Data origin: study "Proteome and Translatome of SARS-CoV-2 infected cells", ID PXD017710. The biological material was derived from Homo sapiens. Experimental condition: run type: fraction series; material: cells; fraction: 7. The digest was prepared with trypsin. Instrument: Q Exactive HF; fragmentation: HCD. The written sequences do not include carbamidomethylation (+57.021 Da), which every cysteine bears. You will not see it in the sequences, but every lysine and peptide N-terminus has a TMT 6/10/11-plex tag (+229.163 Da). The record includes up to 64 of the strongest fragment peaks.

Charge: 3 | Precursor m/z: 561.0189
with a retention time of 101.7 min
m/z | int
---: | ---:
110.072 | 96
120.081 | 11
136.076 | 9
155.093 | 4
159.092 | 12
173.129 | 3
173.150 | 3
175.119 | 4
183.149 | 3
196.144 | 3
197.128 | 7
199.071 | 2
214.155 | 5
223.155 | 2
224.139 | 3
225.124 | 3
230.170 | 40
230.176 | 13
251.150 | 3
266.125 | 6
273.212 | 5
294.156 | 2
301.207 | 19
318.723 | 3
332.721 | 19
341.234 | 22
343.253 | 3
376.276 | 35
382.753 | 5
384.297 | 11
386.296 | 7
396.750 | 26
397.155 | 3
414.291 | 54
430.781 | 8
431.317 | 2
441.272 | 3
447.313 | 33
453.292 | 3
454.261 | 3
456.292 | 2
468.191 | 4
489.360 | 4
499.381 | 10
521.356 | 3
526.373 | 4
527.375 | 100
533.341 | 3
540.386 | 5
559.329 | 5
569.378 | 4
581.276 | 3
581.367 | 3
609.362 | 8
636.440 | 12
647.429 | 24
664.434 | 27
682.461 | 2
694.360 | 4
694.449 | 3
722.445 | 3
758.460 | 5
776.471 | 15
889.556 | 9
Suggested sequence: ALLHQLESLAK (prob. 99%)
PTMs: only the fixed ones | Precursor error: +0.5 ppm | Species: Homo sapiens | Order not shown by the fragments: S8-L9
Fragment assignments: 110.072 -> immonium H | 223.155 -> internal LH-CO | 230.170 -> tag ion | 251.150 -> internal LH | 266.125 -> internal HQ | 273.212 -> a1 | 301.207 -> b1 | 332.721 -> b4^2 | 376.276 -> y1 | 386.296 -> a2 | 396.750 -> b5^2 | 414.291 -> b2 | 447.313 -> y2 | 453.292 -> b6^2 | 499.381 -> a3 | 527.375 -> b3 | 609.362 -> b9-NH3^2 | 636.440 -> a4 | 647.429 -> y4 | 664.434 -> b4 | 758.460 -> y5-H2O | 776.471 -> y5 | 889.556 -> y6